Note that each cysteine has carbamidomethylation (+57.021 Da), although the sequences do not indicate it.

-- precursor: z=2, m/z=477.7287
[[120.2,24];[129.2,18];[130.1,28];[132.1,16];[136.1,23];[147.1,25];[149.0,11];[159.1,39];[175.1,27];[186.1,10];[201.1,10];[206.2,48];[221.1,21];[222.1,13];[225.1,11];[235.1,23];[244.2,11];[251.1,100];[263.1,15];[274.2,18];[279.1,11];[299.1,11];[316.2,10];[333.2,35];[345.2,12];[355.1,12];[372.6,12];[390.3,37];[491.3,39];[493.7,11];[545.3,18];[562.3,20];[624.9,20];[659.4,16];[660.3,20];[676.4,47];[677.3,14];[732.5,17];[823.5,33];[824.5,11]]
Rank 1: MFNATGWK
Confidence: 99%
Precursor mass error: -0.1 ppm; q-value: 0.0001; Source protein: PLP-dependent aminotransferases (MSMEG_5725, A0R470); Protein's organism: Mycolicibacterium smegmatis; Neutral mass: 953.443 Da; Order taken from the database: none
Peaks accounted for:
- y1 +K, 147.1
- y2 +W, 333.2
- y3 +G, 390.3
- y4 +T, 491.3
- y5 +A, 562.3
- y6 +N, 676.4
- y7 +F, 823.5
- b2 +MF, 279.1
- y1-18, 129.2
- y1-17, 130.1
- y2-17, 316.2
- y5-17, 545.3
- a2, 251.1
- imm(F), 120.2
- imm(W), 159.1
- y6 13C, 677.3
- y7 13C, 824.5

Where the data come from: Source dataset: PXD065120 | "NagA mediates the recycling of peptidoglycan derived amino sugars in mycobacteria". Sample from Mycolicibacterium smegmatis. The sample: material: whole cells; medium: Middlebrook 7H9; time: mid-exponential phase (OD600 0.8); genotype: wild type. Digestion of the proteins employed trypsin. The instrument was Orbitrap Fusion. Expect fragment mass errors of up to 0.5 m/z.